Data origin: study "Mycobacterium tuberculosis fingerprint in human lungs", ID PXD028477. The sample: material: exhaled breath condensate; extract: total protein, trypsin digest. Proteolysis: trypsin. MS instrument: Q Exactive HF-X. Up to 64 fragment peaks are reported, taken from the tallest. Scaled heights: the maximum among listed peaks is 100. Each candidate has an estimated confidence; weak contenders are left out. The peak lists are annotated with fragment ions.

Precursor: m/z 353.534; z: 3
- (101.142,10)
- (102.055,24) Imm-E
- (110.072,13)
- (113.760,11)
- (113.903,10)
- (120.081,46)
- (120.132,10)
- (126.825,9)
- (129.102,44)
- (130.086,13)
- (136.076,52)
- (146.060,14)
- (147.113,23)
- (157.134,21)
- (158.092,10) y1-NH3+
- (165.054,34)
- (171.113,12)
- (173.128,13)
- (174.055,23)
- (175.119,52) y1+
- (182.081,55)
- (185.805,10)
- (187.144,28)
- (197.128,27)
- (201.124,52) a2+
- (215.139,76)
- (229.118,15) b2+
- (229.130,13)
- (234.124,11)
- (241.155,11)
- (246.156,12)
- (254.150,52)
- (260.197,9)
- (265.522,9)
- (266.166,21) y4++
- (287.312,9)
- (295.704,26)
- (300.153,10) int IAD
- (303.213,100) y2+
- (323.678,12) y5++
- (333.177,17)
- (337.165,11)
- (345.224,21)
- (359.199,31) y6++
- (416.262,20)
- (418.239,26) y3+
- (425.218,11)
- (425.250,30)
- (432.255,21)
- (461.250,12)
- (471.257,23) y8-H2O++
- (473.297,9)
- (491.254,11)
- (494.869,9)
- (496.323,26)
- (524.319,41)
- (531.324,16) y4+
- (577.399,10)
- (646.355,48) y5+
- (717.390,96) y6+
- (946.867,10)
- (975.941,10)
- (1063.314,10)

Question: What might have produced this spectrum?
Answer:
1. VEIADIDKR: 99%

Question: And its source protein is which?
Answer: Polyribonucleotide nucleotidyltransferase (pnp, P9WI57, Mycobacterium tuberculosis), residues 719 to 727.